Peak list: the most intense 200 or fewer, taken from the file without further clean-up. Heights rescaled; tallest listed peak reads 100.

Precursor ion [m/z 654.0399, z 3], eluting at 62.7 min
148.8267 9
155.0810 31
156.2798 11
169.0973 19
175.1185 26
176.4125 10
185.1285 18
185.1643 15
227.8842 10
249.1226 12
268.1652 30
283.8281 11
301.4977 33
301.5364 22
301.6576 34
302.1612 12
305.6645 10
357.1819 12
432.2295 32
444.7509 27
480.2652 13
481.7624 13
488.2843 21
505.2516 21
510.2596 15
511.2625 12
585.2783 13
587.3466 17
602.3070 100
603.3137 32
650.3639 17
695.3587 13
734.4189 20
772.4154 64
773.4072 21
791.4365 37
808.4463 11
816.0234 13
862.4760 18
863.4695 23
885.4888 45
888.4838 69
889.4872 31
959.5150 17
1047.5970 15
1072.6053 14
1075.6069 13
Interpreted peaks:
  175.1185 y1
  185.1285 b2
  268.1652 internal LPG
  444.7509 y8^2
  480.2652 b9^2
  488.2843 y4
  587.3466 y5
  734.4189 y6
  791.4365 y7
  862.4760 b8
  888.4838 y8
  889.4872 y8+i
  959.5150 b9
  1072.6053 b10
Possible identities:
- IALQLHGEPLPGFVEALR: 99%
Modified residues: none; Calculated monoisotopic mass: 1959.0942 Da; Mass error: +1.9 ppm; Backbone bonds with an ion: 9 of 17; Order not fixed by the main ion series: I1-A2, L3-E8, E15-L17

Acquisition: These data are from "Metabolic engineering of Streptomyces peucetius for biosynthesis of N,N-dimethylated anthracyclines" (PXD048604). Taxon: Streptomyces peucetius subsp. caesius. Digestion: trypsin. The instrument was Q Exactive HF, and the fragmentation method was HCD.